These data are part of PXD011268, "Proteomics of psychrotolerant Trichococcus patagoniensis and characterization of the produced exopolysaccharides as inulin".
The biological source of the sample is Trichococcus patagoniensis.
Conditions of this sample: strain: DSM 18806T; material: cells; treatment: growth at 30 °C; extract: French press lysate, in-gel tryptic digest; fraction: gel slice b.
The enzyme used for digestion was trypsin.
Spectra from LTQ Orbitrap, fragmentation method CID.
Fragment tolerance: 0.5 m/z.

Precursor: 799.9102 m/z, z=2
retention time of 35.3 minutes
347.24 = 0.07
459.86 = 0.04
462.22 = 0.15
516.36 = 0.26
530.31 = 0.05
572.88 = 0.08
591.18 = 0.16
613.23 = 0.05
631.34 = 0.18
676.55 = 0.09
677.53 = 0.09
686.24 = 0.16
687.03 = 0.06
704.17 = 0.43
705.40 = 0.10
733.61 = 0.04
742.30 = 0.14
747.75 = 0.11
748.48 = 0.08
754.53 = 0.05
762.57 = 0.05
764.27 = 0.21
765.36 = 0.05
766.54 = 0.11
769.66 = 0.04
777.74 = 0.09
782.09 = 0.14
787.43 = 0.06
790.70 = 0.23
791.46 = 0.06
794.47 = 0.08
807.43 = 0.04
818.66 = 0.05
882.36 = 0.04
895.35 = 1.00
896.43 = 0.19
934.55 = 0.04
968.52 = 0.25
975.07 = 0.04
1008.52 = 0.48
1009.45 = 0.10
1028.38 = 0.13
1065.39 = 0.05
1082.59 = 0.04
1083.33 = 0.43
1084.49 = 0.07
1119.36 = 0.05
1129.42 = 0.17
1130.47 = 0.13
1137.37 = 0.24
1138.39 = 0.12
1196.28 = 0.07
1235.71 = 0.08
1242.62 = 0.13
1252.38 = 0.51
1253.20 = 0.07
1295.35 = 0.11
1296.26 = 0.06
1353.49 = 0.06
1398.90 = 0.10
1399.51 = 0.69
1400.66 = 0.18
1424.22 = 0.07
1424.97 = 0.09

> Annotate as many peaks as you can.
516.36 → y4
631.34 → y5 +D
794.47 → y6 +Y
895.35 → y7 +T
1008.52 → y8 +I
1137.37 → y9 +E
1252.38 → y10 +D
1399.51 → y11 +F
764.27 → y12²⁺ +K
347.24 → b3 +AKF
462.22 → b4 +D
591.18 → b5 +E
704.17 → b6 +I
968.52 → b8 +TY
1083.33 → b9 +D
1295.35 → b11 +LV
613.23 → y5-H2O
1119.36 → y9-H2O
686.24 → b6-H2O
787.43 → b7-H2O
1065.39 → b9-H2O
790.70 → precursor-H2O²⁺
896.43 → y7 M+1
1009.45 → y8 M+1
1084.49 → b9 M+1
1138.39 → y9 M+1
1253.20 → y10 M+1
1296.26 → b11 M+1
1400.66 → y11 M+1

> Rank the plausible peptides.
AKFDEITYDLVER
Chance of being right: 99%

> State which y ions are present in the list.
y4, y5, y6, y7, y8, y9, y10, y11 and y12.